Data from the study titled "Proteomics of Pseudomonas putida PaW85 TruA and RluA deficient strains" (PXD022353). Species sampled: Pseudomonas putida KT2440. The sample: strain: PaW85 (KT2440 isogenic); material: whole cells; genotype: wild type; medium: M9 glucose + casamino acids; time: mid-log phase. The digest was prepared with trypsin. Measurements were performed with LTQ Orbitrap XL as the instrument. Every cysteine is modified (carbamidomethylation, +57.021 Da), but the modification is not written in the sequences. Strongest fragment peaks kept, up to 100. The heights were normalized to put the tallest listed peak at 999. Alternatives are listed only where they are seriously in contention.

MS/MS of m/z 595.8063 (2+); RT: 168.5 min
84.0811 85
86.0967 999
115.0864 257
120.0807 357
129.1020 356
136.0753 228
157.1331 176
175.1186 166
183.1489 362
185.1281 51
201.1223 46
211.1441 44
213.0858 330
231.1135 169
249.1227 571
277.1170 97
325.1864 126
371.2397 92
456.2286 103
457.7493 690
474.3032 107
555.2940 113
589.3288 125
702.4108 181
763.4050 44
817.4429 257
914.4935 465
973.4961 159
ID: EFPDLDVSIR
ID confidence: 0.99
Also possible: none
Mods: none | Mass error: +0.1 ppm | Bonds covered: 6 of 9 | From protein: Transcriptional accessory protein (yhgF, Q88R88) | Position in protein: 517-526 | Order not shown by the fragments: E1-F2, V7-I9
Marked peaks: 175.1186 [y_1] | 474.3032 [y_4] | 589.3288 [y_5] | 702.4108 [y_6] | 817.4429 [y_7] | 914.4935 [y_8] | 457.7493 [y_8^2] | 277.1170 [b_2] | 249.1227 [a_2] | 201.1223 [int. SI] | 213.0858 [int. PD] | 86.0967 [imm L/I] | 120.0807 [imm F]